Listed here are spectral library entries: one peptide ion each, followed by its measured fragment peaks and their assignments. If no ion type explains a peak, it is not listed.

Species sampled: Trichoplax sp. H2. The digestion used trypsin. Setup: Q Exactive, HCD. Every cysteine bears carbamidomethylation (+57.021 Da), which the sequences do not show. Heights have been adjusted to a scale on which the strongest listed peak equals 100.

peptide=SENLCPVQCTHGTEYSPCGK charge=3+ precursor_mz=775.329
186.123 5 y2-18
189.087 31 a2
200.139 22 int(NL-28)
204.134 9 y2
217.081 41 b2
228.133 9 int(NL)
325.185 5 int(PVQ)
331.124 60 b3
357.158 5 int(CPV)
364.163 7 y3
388.162 7 int(NLC)
416.212 16 a4
444.206 29 b4
461.217 44 y4
485.217 4 int(NLCP)
548.251 15 y5
568.247 4 y10^2
587.210 5 b5-17
711.313 9 y6
753.801 5 y13-18^2
754.300 18 y13-17^2
762.817 7 y13^2
812.352 5 y14^2
852.374 6 y15-17^2
860.871 71 y15^2
861.372 100 y15^2 13C
931.893 8 y16-18^2
932.377 23 b16^2
940.881 32 y16^2
997.424 9 y17^2
998.427 21 y9
1135.465 5 y10
Chance of being right: 0.99

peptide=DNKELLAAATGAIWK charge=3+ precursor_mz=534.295
129.102 100 y1-18
130.086 55 y1-17
147.112 85 y1
159.090 14 Imm-W
235.107 19 b4-18^2
333.190 64 y2
392.711 13 b7^2
574.332 48 y5
600.298 24 b5
675.378 58 y6
713.381 43 b6
728.401 41 y7-18
746.413 49 y7
784.417 17 b7
817.445 17 y8
Chance of being right: 0.99

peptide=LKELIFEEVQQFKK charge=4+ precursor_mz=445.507
129.102 100 y1-18
130.086 27 y1-17
147.112 38 y1
242.186 17 b2
275.206 18 y2
331.186 9 y5-17^2
354.202 9 b3-17
371.226 23 b3
389.231 20 y6^2
406.159 12 int(FEE)
422.276 21 y3
453.751 14 y7^2
456.315 9 a4
484.310 45 b4
503.254 9 int(VQQF)
509.269 35 y8-18^2
518.275 19 y8^2
533.305 9 y4-17
550.331 17 y4
591.807 19 y9^2
597.390 15 b5
661.363 21 y5-17
678.387 21 y5
777.458 20 y6
889.471 8 y7-17
906.498 23 y7
Chance of being right: 0.99

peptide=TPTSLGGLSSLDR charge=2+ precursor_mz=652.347
171.113 50 a2
175.119 55 y1
181.096 8 b2-18
199.107 49 b2
228.134 24 int(LGG)
300.156 8 b3
369.176 27 b4-18
387.187 20 b4
482.258 20 b5-18
577.295 20 y5
601.823 20 y12^2
747.394 21 y7
804.423 100 y8
917.495 29 y9
1004.531 44 y10
1105.572 27 y11
Chance of being right: 0.99